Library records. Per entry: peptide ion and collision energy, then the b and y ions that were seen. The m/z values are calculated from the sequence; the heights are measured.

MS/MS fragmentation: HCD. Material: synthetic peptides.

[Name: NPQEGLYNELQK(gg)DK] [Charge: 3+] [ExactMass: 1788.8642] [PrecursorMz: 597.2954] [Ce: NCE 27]
147.113; 14% <y1>
212.103; 9% <b2>
262.140; 22% <y2>
316.672; 7% <y4 2+>
340.162; 6% <b3>
373.214; 13% <y5 2+>
469.204; 14% <b4>
494.757; 9% <y7 2+>
504.278; 52% <y3>
526.226; 9% <b5>
576.288; 12% <y8 2+>
632.336; 100% <y4>
632.830; 4% <y9 2+>
639.310; 63% <b6>
661.341; 10% <y10 2+>
725.862; 5% <y11 2+>
745.420; 72% <y5>
802.373; 37% <b7>
838.418; 14% <y13 2+>
874.463; 30% <y6>
916.416; 25% <b8>
988.506; 22% <y7>
1045.458; 37% <b9>
1151.569; 3% <y8>
$$$$

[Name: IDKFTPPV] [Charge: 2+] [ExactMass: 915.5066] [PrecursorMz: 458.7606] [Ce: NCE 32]
118.086; 15% <y1>
215.139; 93% <y2>
229.118; 8% <b2>
303.168; 1% <b5 2+>
312.192; 100% <y3>
351.695; 8% <b6 2+>
357.213; 4% <b3>
413.239; 4% <y4>
504.282; 6% <b4>
560.308; 1% <y5>
605.329; 19% <b5>
688.403; 6% <y6>
702.382; 11% <b6>
803.430; 13% <y7>
$$$$

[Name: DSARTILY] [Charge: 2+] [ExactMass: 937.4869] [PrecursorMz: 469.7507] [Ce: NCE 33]
182.081; 93% <y1>
203.066; 7% <b2>
266.130; 3% <b5 2+>
274.103; 2% <b3>
295.165; 16% <y2>
322.672; 2% <b6 2+>
430.204; 9% <b4>
531.252; 40% <b5>
644.336; 100% <b6>
665.398; 4% <y5>
736.435; 13% <y6>
757.420; 63% <b7>
$$$$

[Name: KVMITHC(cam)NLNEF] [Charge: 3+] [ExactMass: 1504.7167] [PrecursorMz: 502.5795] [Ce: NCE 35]
166.086; 100% <y1>
228.171; 7% <b2>
295.129; 2% <y2>
355.705; 3% <b6 2+>
359.211; 5% <b3>
435.720; 9% <b7 2+>
472.295; 4% <b4>
492.741; 51% <b8 2+>
549.283; 15% <b9 2+>
573.343; 2% <b5>
606.305; 10% <b10 2+>
670.826; 3% <b11 2+>
710.402; 4% <b6>
1097.559; 1% <b9>
$$$$

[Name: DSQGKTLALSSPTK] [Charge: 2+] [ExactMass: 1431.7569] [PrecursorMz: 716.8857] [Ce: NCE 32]
147.113; 20% <y1>
203.066; 11% <b2>
248.160; 14% <y2>
331.125; 7% <b3>
345.213; 93% <y3>
388.146; 18% <b4>
401.209; 5% <b8 2+>
432.245; 32% <y4>
501.267; 5% <b10 2+>
516.241; 9% <b5>
519.277; 36% <y5>
523.316; 5% <y10 2+>
551.827; 9% <y11 2+>
615.856; 9% <y12 2+>
617.289; 16% <b6>
632.361; 30% <y6>
659.372; 36% <y13 2+>
703.398; 45% <y7>
730.373; 9% <b7>
801.410; 14% <b8>
816.483; 39% <y8>
914.494; 9% <b9>
917.530; 100% <y9>
1001.526; 7% <b10>
1045.625; 20% <y10>
1088.558; 9% <b11>
1102.647; 59% <y11>
1230.705; 2% <y12>
1286.659; 5% <b13>
$$$$

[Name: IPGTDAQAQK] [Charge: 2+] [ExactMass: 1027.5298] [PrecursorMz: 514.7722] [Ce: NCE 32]
147.113; 8% <y1>
211.144; 4% <b2>
275.171; 2% <y2>
346.208; 3% <y3>
458.230; 100% <y9 2+>
474.267; 2% <y4>
545.304; 6% <y5>
660.331; 5% <y6>
761.379; 6% <y7>
818.400; 23% <y8>
915.453; 14% <y9>
$$$$

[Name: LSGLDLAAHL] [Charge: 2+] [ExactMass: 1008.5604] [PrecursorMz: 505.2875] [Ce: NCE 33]
132.102; 27% <y1>
201.123; 48% <b2>
258.145; 19% <b3>
269.161; 100% <y2>
340.198; 45% <y3>
411.235; 32% <y4>
486.256; 3% <b5>
524.319; 32% <y5>
639.346; 52% <y6>
752.430; 12% <y7>
809.452; 73% <y8>
878.473; 12% <b9>
896.484; 76% <y9>
$$$$

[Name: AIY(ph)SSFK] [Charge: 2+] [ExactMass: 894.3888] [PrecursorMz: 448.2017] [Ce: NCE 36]
147.113; 43% <y1>
185.128; 18% <b2>
294.181; 49% <y2>
381.213; 35% <y3>
412.683; 8% <y6 2+>
428.158; 12% <b3>
468.245; 38% <y4>
515.190; 1% <b4>
711.275; 100% <y5>
824.359; 11% <y6>
$$$$